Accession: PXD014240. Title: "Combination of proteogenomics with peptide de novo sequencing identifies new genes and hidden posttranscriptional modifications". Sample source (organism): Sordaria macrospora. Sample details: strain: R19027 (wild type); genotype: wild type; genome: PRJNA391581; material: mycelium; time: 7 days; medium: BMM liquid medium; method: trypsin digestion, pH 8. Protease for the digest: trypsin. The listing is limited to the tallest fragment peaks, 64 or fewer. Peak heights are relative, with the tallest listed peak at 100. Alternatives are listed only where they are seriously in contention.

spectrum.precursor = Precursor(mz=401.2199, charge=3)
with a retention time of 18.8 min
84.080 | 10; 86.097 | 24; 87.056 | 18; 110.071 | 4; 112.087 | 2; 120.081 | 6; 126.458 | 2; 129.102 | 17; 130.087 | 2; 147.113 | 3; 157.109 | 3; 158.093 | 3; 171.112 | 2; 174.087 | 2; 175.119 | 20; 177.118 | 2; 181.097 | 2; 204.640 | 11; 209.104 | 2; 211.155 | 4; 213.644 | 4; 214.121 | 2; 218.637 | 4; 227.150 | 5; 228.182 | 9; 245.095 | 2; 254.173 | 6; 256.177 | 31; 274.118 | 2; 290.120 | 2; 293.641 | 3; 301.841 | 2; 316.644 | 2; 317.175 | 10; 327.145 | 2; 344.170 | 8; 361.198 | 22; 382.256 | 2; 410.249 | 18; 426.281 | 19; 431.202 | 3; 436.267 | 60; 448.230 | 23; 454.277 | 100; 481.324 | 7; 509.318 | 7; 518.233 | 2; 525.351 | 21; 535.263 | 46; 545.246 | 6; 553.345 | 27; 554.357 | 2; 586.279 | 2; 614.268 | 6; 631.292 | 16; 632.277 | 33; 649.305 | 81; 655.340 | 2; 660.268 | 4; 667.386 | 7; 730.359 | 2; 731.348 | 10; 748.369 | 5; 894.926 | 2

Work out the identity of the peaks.
175.119: y1 +R, 361.198: y2 +W, 448.230: y3 +S, 535.263: y4 +S, 649.305: y5 +N, 748.369: y6 +V, 256.177: b2 +RV, 177.118: b3 2+ +P, 454.277: b4 +T, 553.345: b5 +V, 667.386: b6 +N, 157.109: y1-H2O, 158.093: y1-NH3, 344.170: y2-NH3, 431.202: y3-NH3, 518.233: y4-NH3, 631.292: y5-H2O, 632.277: y5-NH3, 316.644: y5-NH3 2+, 730.359: y6-H2O, 731.348: y6-NH3, 120.081: b2-NH3 2+, 436.267: b4-H2O, 218.637: b4-H2O 2+, 228.182: a2, 426.281: a4, 525.351: a5, 214.121: int VN, 274.118: int SW, 586.279: int PTVNSS, 87.056: imm N, 112.087: imm R-NH3

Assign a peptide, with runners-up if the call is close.
RVPTVNSSWR (99%)